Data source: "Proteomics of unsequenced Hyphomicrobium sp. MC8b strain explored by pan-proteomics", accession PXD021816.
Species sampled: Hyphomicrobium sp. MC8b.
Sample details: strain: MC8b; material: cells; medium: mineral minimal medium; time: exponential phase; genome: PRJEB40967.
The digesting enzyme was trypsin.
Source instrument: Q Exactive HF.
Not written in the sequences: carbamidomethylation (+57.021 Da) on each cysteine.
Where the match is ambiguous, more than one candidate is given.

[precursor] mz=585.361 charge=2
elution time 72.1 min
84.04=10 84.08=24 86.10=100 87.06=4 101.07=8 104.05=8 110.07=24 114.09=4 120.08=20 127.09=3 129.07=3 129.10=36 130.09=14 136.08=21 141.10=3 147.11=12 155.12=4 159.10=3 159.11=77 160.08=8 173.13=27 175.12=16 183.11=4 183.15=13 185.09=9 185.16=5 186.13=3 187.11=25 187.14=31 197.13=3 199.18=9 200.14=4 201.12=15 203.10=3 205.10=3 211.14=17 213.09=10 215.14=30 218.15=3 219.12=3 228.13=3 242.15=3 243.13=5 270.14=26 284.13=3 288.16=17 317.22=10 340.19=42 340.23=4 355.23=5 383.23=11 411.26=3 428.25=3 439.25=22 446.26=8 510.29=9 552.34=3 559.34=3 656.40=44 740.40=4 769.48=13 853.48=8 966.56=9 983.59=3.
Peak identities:
y1 +K: 147.11
y2 +A: 218.15
y3 +V: 317.22
y4 +E: 446.26
y5 +L: 559.34
y6 +P: 656.40
y7 +I: 769.48
b2 +SV: 187.11
b3 +T: 288.16
y1-H2O: 129.10
y1-NH3: 130.09
y2-H2O: 200.14
y2-NH3: 201.12
y4-H2O: 428.25
b3-H2O: 270.14
b4-H2O: 383.23
a2: 159.11
int IP-CO: 183.15
int TL-CO: 187.14
int TL-H2O: 197.13
int IP: 211.14
int TL: 215.14
int LE: 243.13
int PLE: 340.19
int PLEV: 439.25
int PLEVA: 510.29
imm E-H2O: 84.04
imm K-NH3: 84.08
imm L/I: 86.10
Match: SVTLIPLEVAK
Probability: 99%
Mods: none
Bonds covered: 9 of 10
From protein: Uncharacterized protein (SAMN04488557_2531, A0A1I7NKQ6)
Residues: 48-58
Residues whose order the peaks leave open: S1-V2